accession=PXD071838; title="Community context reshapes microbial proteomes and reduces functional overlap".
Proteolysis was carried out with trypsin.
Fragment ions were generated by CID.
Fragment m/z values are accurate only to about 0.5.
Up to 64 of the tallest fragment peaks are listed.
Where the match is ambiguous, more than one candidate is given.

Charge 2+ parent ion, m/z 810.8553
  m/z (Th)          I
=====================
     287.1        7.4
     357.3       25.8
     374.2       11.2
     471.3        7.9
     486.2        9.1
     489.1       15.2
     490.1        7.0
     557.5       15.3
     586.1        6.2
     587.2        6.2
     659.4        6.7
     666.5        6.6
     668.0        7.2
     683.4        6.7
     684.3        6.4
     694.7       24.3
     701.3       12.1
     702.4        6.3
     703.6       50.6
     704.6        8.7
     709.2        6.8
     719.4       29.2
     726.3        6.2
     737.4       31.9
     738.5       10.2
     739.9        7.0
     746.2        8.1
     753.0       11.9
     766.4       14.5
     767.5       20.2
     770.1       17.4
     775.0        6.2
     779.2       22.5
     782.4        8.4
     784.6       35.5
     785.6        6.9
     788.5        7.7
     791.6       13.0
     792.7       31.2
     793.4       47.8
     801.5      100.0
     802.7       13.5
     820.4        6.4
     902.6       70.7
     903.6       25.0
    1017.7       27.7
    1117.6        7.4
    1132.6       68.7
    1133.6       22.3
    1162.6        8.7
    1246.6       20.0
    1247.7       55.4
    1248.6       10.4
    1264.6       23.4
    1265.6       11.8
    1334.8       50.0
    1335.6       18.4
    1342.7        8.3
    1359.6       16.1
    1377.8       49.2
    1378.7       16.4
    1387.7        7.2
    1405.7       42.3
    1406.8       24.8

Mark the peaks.
486.2 [y4], 557.5 [y5 +A], 801.5 [y7 +PM[+15.9949]], 902.6 [y8 +T], 1017.7 [y9 +D], 1132.6 [y10 +D], 1247.7 [y11 +D], 1334.8 [y12 +S], 668.0 [y12(2+)], 1405.7 [y13 +A], 703.6 [y13(2+)], 767.5 [y14(2+) +Q], 287.1 [b3 +SQA], 374.2 [b4 +S], 489.1 [b5 +D], 719.4 [b7 +DD], 820.4 [b8 +T], 1264.6 [b12], 1377.8 [b13 +L], 1387.7 [y13-18], 471.3 [b5-18], 701.3 [b7-18], 1117.6 [b11-18], 1246.6 [b12-18], 1359.6 [b13-18], 357.3 [b4-17 or y3], 802.7 [y7 M+1], 903.6 [y8 M+1], 1133.6 [y10 M+1], 1248.6 [y11 M+1], 1265.6 [b12 M+1], 1335.6 [y12 M+1], 1378.7 [b13 M+1], 1406.8 [y13 M+1]

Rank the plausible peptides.
SQASDDDTPM[+15.9949]AELPK, 0.99

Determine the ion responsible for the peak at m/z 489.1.
The annotation at m/z 489.1 is b5, which stands for the first 5 residues (SQASD), charge 1+.